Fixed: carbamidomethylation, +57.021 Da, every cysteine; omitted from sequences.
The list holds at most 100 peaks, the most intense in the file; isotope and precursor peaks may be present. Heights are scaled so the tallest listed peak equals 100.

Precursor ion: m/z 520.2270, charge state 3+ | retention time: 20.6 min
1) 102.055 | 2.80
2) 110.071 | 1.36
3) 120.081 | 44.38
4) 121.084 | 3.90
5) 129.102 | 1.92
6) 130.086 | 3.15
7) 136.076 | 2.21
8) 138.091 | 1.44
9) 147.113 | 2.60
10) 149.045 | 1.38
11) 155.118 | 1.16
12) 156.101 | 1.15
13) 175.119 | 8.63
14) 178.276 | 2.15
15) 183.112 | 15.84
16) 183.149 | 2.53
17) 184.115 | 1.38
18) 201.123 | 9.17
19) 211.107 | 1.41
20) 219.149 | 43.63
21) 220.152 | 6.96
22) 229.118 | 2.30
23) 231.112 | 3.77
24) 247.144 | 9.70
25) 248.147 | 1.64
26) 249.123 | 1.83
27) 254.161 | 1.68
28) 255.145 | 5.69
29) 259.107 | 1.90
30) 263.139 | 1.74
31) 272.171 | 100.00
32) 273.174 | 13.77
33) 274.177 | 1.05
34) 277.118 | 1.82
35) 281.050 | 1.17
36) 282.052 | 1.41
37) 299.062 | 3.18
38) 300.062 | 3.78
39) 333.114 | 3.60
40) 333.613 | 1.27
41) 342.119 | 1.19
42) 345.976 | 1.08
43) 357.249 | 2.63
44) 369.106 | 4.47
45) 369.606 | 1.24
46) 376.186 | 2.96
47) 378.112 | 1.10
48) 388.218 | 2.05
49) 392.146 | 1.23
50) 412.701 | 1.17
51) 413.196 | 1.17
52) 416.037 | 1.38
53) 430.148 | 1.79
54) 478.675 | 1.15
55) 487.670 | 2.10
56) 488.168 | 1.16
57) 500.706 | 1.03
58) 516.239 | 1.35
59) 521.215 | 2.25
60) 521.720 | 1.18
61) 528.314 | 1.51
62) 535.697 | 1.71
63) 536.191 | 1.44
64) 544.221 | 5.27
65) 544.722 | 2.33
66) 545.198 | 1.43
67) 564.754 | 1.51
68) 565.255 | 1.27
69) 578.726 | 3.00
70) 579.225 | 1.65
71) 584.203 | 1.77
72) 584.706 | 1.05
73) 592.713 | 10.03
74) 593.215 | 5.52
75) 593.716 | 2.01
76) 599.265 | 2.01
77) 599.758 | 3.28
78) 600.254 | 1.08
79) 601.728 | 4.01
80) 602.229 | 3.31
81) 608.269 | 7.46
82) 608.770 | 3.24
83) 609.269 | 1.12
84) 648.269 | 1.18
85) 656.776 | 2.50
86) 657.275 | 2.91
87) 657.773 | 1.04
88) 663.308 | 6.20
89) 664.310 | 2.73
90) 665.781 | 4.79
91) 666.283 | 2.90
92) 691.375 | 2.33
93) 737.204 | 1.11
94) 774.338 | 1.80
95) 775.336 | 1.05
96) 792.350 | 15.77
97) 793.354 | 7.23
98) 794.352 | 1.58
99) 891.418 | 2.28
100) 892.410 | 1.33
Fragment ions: 147.113 y(1), 357.249 y(3), 528.314 y(5), 691.375 y(6), 564.754 y(10)++, 608.269 y(11)++, 665.781 y(12)++, 229.118 b(2), 129.102 y(1)-H2O, 130.086 y(1)-NH3, 599.265 y(11)-H2O++, 599.758 y(11)-NH3++, 656.776 y(12)-H2O++, 657.275 y(12)-NH3++, 211.107 b(2)-H2O, 737.204 b(7)-H2O, 102.055 a(1), 201.123 a(2), 136.076 Y immonium, 565.255 y(10)++ iso1, 600.254 y(11)-NH3++ iso1, 608.770 y(11)++ iso1, 609.269 y(11)++ iso2, 657.773 y(12)-NH3++ iso1, 666.283 y(12)++ iso1
Best candidate: EVDSGNDIYGNPIK with a calcium ion in place of two protons (+37.947 Da) (unlocalised) (confidence 40%)
Precursor neutral mass: 1557.659 Da

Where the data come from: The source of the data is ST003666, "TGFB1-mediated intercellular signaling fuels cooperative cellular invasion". Species: Homo sapiens. Sample conditions: material: conditioned medium; strain: follower subpopulation. Digestion: trypsin. The spectra come from Thermo Orbitrap Fusion Lumos Tribrid, and fragmentation was by HCD.